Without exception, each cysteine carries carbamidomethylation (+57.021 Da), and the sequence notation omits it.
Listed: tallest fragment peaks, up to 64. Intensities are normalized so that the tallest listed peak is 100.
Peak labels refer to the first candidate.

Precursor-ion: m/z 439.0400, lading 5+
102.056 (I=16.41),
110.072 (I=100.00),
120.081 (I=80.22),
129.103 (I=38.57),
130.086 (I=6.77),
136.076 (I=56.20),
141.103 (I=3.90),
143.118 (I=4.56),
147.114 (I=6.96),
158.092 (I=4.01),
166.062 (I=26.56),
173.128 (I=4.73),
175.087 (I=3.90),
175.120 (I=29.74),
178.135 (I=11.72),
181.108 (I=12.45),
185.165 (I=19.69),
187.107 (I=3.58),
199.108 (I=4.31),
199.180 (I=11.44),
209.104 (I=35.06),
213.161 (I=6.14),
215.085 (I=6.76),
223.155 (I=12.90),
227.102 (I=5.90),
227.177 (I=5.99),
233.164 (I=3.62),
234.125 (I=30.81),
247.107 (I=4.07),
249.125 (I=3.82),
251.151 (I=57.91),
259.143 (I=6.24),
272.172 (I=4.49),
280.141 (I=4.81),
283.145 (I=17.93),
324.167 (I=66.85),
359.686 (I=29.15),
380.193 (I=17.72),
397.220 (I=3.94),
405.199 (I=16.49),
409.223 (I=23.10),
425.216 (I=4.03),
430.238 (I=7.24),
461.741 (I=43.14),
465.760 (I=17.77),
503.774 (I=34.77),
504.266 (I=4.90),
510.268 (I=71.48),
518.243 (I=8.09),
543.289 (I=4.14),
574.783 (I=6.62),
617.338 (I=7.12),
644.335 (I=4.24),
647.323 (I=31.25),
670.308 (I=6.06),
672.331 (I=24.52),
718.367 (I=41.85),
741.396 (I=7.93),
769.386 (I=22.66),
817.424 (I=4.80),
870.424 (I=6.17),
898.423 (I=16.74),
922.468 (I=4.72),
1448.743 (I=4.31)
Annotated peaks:
175.120,y1+ +R
510.268,y4+ +AYT
647.323,y5+ +H
324.167,y5++
718.367,y6+ +A
359.686,y6++
817.424,y7+ +V
409.223,y7++
465.760,y8++ +L
251.151,b2+ +LH
380.193,b3+ +E
397.220,b7++
922.468,b8+ +E
461.741,b8++
574.783,b10++ +PE
158.092,y1-NH3+
259.143,y2-NH3+
741.396,y13-H2O++
223.155,a2+
181.108,int(AH-CO)
185.165,int(LV-CO)
199.108,int(EP-CO)
199.180,int(LL-CO)
209.104,int(AH)
213.161,int(LV)
227.102,int(EP)
227.177,int(LL)
280.141,int(AHA)
102.056,imm(E)
110.072,imm(H)
136.076,imm(Y)
Possible peptides:
1. LHEVGRTEPELLVAHAYTR	0.99
Mods: none; Monoisotopic mass: 2190.1546 Da; Error: +4.1 ppm; Share of listed intensity explained: 64%; Bond coverage: 11 of 18; Protein's organism: Homo sapiens; Residues whose order the peaks leave open: L1-H2, V4-T7, P9-E10, A16-T18

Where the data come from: Sample: Homo sapiens. Recorded for this sample: material: peripheral blood mononuclear cells; treatment: untreated control; extract: cytoplasmic proteins; method: LC-MS/MS, Q Exactive. Proteins were cut into peptides with trypsin. The method of fragmentation was HCD.